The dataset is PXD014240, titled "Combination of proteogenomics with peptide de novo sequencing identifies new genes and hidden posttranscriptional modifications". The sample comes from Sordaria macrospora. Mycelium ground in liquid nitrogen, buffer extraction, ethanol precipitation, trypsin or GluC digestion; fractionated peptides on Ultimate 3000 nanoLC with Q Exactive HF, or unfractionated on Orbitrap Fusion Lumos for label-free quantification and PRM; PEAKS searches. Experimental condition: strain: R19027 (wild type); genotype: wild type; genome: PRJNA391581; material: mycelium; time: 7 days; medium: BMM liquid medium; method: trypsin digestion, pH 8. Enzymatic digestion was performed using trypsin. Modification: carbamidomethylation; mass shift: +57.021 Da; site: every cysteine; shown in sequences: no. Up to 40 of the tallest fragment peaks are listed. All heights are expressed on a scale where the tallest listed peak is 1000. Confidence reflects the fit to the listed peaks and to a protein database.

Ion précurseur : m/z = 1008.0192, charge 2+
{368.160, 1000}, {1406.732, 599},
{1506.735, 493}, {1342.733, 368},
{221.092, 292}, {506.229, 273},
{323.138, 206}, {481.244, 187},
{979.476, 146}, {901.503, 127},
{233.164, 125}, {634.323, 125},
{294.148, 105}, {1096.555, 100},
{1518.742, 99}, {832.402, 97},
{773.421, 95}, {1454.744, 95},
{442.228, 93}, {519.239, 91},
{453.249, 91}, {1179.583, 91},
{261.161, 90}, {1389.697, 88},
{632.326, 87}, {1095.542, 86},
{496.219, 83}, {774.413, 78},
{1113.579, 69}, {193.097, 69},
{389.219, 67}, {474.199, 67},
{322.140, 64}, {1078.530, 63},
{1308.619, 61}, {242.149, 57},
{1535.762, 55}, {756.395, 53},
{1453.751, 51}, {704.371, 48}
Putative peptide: GYFIQPTIFTNVKPDM(+15.99)K, confident
Modified residues: oxidation on M16; Elemental formula: C94H143N21O26S; Precursor mass error: +0.2 ppm; Explained intensity: 62%; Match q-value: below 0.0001; Protein match: Aldehyde dehydrogenase (SMACR_08869, A0A8S8ZEQ2); Organism: Sordaria macrospora
Assigned peaks:
a2+ 193.097
b2+ 221.092
internal FI-CO 233.164
internal IQ 242.149
internal FI 261.161
y2+ 294.148
b3+ 368.160
internal FIQ 389.219
y4-CH4SO+ 442.228
a4+ 453.249
b4+ 481.244
y4+ 506.229
y5+ 634.323
y9-NH3+ 1078.530
y9+ 1095.542
y12-CH4SO+ 1342.733
y12-NH3+ 1389.697
y12+ 1406.732